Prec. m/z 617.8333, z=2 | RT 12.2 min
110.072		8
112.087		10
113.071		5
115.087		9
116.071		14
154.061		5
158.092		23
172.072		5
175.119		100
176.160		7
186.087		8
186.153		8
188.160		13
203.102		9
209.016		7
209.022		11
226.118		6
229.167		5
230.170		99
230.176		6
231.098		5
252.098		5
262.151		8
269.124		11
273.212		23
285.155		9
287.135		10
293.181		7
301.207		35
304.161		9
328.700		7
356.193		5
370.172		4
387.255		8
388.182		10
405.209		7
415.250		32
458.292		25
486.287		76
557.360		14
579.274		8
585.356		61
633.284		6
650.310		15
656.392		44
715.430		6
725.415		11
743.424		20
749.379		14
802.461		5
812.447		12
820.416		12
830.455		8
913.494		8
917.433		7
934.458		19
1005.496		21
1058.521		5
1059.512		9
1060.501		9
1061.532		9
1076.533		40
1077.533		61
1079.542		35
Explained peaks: 175.119: y1, 304.161: y2, 405.209: y3, 579.274: y5, 650.310: y6, 749.379: y7, 820.416: y8, 934.458: y9, 301.207: b1, 415.250: b2, 486.287: b3, 585.356: b4, 656.392: b5, 743.424: b6, 830.455: b7, 158.092: y1-NH3, 287.135: y2-NH3, 388.182: y3-NH3, 633.284: y6-NH3, 917.433: y9-NH3, 725.415: b6-H2O, 812.447: b7-H2O, 913.494: b8-H2O, 273.212: a1, 387.255: a2, 458.292: a3, 557.360: a4, 715.430: a6, 802.461: a7, 186.087: int NA, 203.102: int TE-CO, 231.098: int TE, 285.155: int NAV, 356.193: int NAVA, 112.087: immonium R-NH3, 230.170: tag ion
Proposed peptides:
* (tmt)-ANAVASSTER [almost certain, 99%]
Modified residues: a TMT 6/10/11-plex tag on the N-terminus
Elemental formula: C47[13C]4H88N15[15N]O19
Calculated monoisotopic mass: 1233.6516 Da
Error: +0.3 ppm
Cleavages seen: 9 of 9
Protein's organism: Homo sapiens
Residues whose order the peaks leave open: none

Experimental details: Organism(s): Homo sapiens. Experimental condition: run type: fraction series; material: cells; fraction: 2. Digestion of the proteins employed trypsin. Instrument: Q Exactive HF; fragmentation: HCD.